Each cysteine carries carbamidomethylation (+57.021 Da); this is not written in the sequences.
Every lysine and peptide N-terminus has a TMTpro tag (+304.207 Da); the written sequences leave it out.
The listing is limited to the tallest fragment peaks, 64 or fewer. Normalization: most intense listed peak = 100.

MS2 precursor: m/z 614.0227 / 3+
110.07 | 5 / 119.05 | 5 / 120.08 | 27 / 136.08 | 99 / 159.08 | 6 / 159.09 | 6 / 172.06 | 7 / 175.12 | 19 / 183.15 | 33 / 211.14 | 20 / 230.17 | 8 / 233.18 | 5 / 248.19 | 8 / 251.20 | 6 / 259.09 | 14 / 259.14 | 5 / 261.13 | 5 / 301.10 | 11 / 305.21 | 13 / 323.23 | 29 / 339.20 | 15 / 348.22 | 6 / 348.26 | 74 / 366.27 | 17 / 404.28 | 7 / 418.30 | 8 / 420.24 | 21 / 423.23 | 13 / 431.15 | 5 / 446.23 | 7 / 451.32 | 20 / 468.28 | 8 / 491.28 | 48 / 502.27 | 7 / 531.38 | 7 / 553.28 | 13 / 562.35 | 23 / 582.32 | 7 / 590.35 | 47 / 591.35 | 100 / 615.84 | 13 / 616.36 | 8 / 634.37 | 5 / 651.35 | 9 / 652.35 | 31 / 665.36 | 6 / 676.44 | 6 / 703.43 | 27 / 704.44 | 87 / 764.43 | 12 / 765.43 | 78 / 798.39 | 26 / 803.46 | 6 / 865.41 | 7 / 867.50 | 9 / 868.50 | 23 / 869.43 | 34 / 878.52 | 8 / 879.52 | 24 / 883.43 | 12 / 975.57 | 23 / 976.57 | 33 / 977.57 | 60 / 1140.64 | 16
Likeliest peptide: DAVIYPILVEFTR
P(correct): 0.99
Modifications: only the fixed ones; Monoisotopic mass: 1839.0467 Da; Share of listed intensity explained: 27%; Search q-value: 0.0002; Protein match: Hypoxia up-regulated protein 1 (Hyou1, Q63617); Location: 439-451; Order not fixed by the main ion series: Y5-I7, V9-E10, F11-T12
Annotation:
120.08,imm(F)
136.08,imm(Y)
175.12,y1
259.14,y2-NH3
305.21,whole tag
420.24,b1
423.23,y3
491.28,b2
562.35,a3
590.35,b3
651.35,y5
703.43,b4
764.43,y6

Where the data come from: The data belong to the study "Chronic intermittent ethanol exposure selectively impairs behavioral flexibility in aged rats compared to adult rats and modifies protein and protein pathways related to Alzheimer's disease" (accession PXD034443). The sample was sourced from Rattus norvegicus. The sample: material: hippocampus; time: aged (70 weeks old at start); tmt mix: ethanol gavage and water gavage rats; fraction: 11. Protease for the digest: trypsin. Which instrument? Q Exactive HF.